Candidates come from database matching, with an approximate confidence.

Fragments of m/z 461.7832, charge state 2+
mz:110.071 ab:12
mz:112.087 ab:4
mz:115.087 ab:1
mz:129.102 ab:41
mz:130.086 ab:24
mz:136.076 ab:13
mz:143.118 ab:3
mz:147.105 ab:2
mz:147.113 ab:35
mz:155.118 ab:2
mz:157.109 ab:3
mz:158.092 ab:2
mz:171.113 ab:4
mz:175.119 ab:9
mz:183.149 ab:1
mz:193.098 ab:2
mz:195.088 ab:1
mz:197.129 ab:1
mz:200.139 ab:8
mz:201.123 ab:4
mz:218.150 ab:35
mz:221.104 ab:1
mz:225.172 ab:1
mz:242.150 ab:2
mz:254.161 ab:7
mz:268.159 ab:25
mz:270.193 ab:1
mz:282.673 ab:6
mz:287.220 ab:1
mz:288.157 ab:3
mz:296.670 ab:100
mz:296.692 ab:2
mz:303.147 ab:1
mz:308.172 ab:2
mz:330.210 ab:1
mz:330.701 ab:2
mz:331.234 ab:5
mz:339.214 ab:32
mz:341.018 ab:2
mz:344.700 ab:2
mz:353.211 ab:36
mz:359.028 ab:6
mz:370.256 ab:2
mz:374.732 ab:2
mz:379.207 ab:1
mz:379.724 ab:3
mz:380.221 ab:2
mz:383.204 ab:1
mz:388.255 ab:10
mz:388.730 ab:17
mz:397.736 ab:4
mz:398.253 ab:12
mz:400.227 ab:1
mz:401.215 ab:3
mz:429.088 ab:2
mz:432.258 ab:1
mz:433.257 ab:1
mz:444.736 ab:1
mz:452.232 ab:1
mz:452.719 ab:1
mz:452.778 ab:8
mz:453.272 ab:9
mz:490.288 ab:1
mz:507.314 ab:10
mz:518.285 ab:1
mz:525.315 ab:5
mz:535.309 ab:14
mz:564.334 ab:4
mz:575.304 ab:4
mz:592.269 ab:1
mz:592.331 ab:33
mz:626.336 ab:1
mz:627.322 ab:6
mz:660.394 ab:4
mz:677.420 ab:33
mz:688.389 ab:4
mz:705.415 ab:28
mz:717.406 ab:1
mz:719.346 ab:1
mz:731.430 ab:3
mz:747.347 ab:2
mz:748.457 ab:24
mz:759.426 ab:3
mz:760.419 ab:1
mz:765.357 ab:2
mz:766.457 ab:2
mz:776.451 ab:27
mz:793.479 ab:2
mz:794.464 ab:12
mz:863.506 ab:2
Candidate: RLQHGLAK - 99%
Molecular formula: C40H71N15O10; Calculated monoisotopic mass: 921.5508 Da; Precursor mass error: +1.1 ppm; Share of listed intensity explained: 79%; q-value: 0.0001; Residues whose order the peaks leave open: none
Peaks accounted for:
110.071: H immonium
112.087: R-NH3 immonium
129.102: y(1)-H2O
130.086: y(1)-NH3
143.118: int(GL-CO)
147.113: y(1)
171.113: int(GL)
195.088: int(HG)
200.139: y(2)-H2O
201.123: y(2)-NH3
218.150: y(2)
242.150: int(LQ)
268.159: b(4)^2
270.193: b(2)
288.157: b(5)-NH3^2
296.670: b(5)^2
308.172: int(HGL)
331.234: y(3)
344.700: b(6)-NH3^2
353.211: b(6)^2
370.256: a(3)
379.207: int(LQH)
379.724: b(7)-H2O^2
380.221: b(7)-NH3^2
388.255: y(4)
388.730: b(7)^2
398.253: b(3)
452.778: precursor-H2O^2
453.272: precursor-NH3^2
507.314: a(4)
518.285: b(4)-NH3
525.315: y(5)
535.309: b(4)
564.334: a(5)
575.304: b(5)-NH3
592.331: b(5)
677.420: a(6)
688.389: b(6)-NH3
705.415: b(6)
748.457: a(7)
759.426: b(7)-NH3
766.457: y(7)
776.451: b(7)

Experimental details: Enzyme: trypsin. Spectra were acquired by HCD fragmentation; the instrument was Orbitrap Exploris 480.